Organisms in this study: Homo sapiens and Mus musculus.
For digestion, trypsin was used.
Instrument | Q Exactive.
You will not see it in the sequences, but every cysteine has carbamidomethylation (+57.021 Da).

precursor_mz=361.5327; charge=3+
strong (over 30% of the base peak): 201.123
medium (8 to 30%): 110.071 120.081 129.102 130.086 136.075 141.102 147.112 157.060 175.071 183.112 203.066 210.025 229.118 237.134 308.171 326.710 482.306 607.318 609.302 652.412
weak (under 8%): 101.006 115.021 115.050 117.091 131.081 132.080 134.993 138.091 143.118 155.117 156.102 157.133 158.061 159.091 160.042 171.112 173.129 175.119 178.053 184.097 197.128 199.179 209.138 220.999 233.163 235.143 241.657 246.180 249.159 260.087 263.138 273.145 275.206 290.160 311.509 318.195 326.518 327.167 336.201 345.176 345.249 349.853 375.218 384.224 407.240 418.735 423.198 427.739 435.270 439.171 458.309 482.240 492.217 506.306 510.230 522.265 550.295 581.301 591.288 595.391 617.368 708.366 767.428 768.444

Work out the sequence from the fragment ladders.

From precursor m/z 361.5327 and charge 3+, the neutral mass comes to 1081.576 Da.

y ions, from the C-terminus, starting at water plus a proton (19.018):
y1 147.112: +128.094 = K
y2 246.180: +99.068 = V
y3 345.249: +99.069 = V
y4 482.306: +137.057 = H
y5 595.391: +113.085 = L/I
y6 652.412: +57.021 = G
End of the y ladder to MH+: 430.17 = a gap of unknown composition

These steps get as far as <gap 430.17>GLHVVK, leaving the gaps open. Each L may be isoleucine.

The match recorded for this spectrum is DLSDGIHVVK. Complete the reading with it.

DLSD accounts for the 430.17 gap (calc. 430.170).
Calculated mass 1081.577 Da; observed 1081.576 Da.

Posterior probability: 99%
What each peak is: [(147.112, "y1"), (246.180, "y2"), (345.249, "y3"), (173.129, "y3++"), (482.306, "y4"), (241.657, "y4++"), (595.391, "y5"), (652.412, "y6"), (326.710, "y6++"), (384.224, "y7++"), (427.739, "y8++"), (229.118, "b2"), (129.102, "y1-H2O"), (130.086, "y1-NH3"), (318.195, "y6-NH3++"), (375.218, "y7-H2O++"), (418.735, "y8-H2O++"), (201.123, "a2"), (143.118, "int(GI-CO)"), (171.112, "int(GI)"), (175.071, "int(SD-CO)"), (203.066, "int(SD)"), (209.138, "int(HV-CO)"), (237.134, "int(HV)"), (260.087, "int(SDG)"), (308.171, "int(GIH)"), (336.201, "int(HVV)"), (407.240, "int(GIHV)"), (423.198, "int(DGIH)"), (110.071, "imm H")]